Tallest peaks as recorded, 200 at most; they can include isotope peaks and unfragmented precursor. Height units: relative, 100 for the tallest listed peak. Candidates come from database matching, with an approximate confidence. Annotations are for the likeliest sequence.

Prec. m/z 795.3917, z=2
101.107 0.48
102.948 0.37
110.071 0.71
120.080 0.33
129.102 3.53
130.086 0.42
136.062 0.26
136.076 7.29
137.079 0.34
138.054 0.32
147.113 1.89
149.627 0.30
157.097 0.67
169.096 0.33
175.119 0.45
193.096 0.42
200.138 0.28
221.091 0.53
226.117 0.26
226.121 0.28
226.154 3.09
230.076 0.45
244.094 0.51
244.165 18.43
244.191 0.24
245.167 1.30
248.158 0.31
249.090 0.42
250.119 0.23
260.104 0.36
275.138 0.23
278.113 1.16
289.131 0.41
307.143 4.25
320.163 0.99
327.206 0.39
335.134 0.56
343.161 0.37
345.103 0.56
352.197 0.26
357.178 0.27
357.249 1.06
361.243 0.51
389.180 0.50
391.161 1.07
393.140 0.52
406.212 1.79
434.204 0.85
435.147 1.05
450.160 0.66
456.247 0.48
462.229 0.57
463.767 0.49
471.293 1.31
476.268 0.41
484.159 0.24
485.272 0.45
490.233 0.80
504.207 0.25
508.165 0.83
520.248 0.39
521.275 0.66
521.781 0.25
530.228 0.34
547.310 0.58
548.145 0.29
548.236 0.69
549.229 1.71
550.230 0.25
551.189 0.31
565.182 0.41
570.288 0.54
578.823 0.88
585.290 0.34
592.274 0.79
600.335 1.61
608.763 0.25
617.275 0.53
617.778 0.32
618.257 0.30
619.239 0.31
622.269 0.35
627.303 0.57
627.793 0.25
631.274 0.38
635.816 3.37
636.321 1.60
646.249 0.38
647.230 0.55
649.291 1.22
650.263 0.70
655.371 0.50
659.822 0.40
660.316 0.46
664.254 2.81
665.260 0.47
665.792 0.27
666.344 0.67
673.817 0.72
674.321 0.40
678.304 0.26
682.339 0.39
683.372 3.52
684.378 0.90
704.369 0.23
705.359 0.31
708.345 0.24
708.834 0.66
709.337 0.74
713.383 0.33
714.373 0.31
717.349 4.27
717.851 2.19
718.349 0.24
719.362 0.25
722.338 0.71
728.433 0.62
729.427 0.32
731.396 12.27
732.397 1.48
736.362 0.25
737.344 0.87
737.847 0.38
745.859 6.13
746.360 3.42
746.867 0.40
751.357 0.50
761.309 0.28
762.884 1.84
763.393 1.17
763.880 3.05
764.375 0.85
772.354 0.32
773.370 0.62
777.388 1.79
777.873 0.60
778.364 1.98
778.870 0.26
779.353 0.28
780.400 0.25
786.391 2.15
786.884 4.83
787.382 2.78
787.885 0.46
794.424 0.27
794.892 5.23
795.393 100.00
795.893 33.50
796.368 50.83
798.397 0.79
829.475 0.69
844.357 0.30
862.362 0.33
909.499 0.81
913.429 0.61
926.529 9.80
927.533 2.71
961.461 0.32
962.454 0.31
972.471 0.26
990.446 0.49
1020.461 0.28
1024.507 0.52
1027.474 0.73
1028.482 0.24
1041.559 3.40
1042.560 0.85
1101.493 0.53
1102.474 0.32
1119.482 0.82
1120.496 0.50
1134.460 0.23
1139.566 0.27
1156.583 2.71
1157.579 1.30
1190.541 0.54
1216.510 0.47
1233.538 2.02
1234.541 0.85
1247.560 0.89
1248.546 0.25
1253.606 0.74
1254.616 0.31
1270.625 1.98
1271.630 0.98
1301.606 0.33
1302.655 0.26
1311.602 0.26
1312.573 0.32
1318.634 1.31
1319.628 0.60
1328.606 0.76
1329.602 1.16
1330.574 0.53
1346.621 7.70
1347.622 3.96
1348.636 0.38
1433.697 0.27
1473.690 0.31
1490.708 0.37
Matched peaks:
101.107	imm(K)
129.102	a2
130.086	y1-NH3
136.076	imm(Y)
137.079	imm(Y) isotope
147.113	y1
157.097	b2
193.096	internal-GY-CO
221.091	internal-GY
226.154	y2-H2O
230.076	internal-ND
244.094	internal-EN
244.165	y2
245.167	y2 isotope
250.119	internal-YN-CO
278.113	internal-YN
320.163	b3
335.134	internal-GYN
345.103	internal-NDD
357.178	internal-ENL
357.249	y3
393.140	internal-YND
434.204	b4
450.160	internal-GYND
456.247	internal-PTKE
463.767	y8²⁺
471.293	y4
485.272	internal-KENL
508.165	internal-YNDD
521.275	y9²⁺
521.781	y9²⁺ isotope
549.229	b5
550.230	b5 isotope
570.288	y10-NH3²⁺
600.335	y5
608.763	b11-NH3²⁺
617.275	b11²⁺
617.778	b11²⁺ isotope
627.303	y11-NH3²⁺
635.816	y11²⁺
636.321	y11²⁺ isotope
646.249	b6-H2O
647.230	b6-NH3
664.254	b6
665.260	b6 isotope
673.817	b12²⁺
674.321	b12²⁺ isotope
683.372	internal-PTKENL
684.378	internal-PTKENL isotope
708.345	y12-H2O²⁺
708.834	y12-NH3²⁺
709.337	y12-NH3²⁺ isotope
717.349	y12²⁺
717.851	y12²⁺ isotope
718.349	y12²⁺ 2nd isotope
722.338	b13²⁺
728.433	y6
737.344	y13-NH3²⁺
737.847	y13-NH3²⁺ isotope
745.859	y13²⁺
746.360	y13²⁺ isotope
746.867	y13²⁺ 2nd isotope
761.309	b7
786.391	prec-H2O²⁺
786.884	prec-NH3²⁺
787.382	prec-NH3²⁺ isotope
787.885	prec-NH3²⁺ 2nd isotope
795.393	prec²⁺
795.893	prec²⁺ isotope
829.475	y7
862.362	b8
909.499	y8-NH3
926.529	y8
927.533	y8 isotope
962.454	a9
990.446	b9
1041.559	y9
1042.560	y9 isotope
1101.493	b10-H2O
1102.474	b10-NH3
1119.482	b10
1139.566	y10-NH3
1156.583	y10
1157.579	y10 isotope
1216.510	b11-NH3
1233.538	b11
1234.541	b11 isotope
1253.606	y11-NH3
1254.616	y11-NH3 isotope
1270.625	y11
1271.630	y11 isotope
1318.634	a12
1319.628	a12 isotope
1328.606	b12-H2O
1329.602	b12-NH3
1346.621	b12
1347.622	b12 isotope
1348.636	b12 2nd isotope
1433.697	y12
1473.690	y13-NH3
1490.708	y13
Suggested sequence: VGYNDDPTKENLPK
Reliability: near certain
Calculated mass: 1588.7733 Da; Mass error: -2.8 ppm; Matched intensity: 70%; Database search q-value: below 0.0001; Precursor neutral mass: 1588.769 Da; Order not fixed by the main ion series: none

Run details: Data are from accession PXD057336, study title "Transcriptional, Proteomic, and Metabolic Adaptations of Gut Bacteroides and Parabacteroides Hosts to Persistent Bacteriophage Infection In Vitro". Protease used: trypsin. Instrument: Orbitrap Exploris 480; fragmentation: HCD.